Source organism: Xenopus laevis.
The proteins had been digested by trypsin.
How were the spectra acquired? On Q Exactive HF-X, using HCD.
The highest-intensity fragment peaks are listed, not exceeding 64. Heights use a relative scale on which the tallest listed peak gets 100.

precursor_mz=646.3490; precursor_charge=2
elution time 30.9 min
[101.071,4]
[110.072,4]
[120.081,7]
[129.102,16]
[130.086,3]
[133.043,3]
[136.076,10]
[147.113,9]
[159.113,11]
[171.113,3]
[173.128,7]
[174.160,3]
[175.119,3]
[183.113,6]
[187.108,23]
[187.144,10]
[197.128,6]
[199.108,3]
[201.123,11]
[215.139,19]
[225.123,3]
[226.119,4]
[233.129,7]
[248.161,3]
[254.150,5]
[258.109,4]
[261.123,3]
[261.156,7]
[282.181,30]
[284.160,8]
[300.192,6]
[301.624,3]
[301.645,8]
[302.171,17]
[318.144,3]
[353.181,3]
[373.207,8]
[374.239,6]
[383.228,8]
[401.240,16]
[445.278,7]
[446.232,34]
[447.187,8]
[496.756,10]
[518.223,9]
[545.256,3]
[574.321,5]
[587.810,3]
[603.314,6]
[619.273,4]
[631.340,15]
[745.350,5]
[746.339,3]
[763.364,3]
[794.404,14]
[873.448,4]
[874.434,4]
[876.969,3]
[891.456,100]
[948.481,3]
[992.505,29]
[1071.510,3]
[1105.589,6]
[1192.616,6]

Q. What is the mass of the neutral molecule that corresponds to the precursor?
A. 1290.683 Da, from (m/z − 1.00728) × 2.

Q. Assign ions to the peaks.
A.
147.113 y(1)
261.156 y(2)
374.239 y(3)
445.278 y(4)
574.321 y(5)
631.340 y(6)
794.404 y(7)
891.456 y(8)
446.232 y(8)^2+
992.505 y(9)
496.756 y(9)^2+
1105.589 y(10)
1192.616 y(11)
187.108 b(2)
300.192 b(3)
401.240 b(4)
129.102 y(1)-H2O
130.086 y(1)-NH3
873.448 y(8)-H2O
874.434 y(8)-NH3
587.810 y(11)-H2O^2+
282.181 b(3)-H2O
383.228 b(4)-H2O
159.113 a(2)
171.113 internal TP-CO
173.128 internal SI-CO
183.113 internal SI-H2O
187.144 internal IT-CO
197.128 internal IT-H2O
199.108 internal TP
201.123 internal SI
215.139 internal IT
233.129 internal PY-CO
258.109 internal GEA
261.123 internal PY
284.160 internal SIT-H2O
302.171 internal SIT
318.144 internal PYG
447.187 internal PYGE
518.223 internal PYGEA
136.076 Imm-Y

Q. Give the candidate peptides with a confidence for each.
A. VSITPYGEALNK, 99%

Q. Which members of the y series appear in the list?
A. y1, y2, y3, y4, y5, y6, y7, y8, y9, y10 and y11.

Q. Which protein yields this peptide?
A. Apolipoprotein A-IV (apoa4.S, Q6P7H6), residues 309 to 320; number of other genes with the same peptide: 1.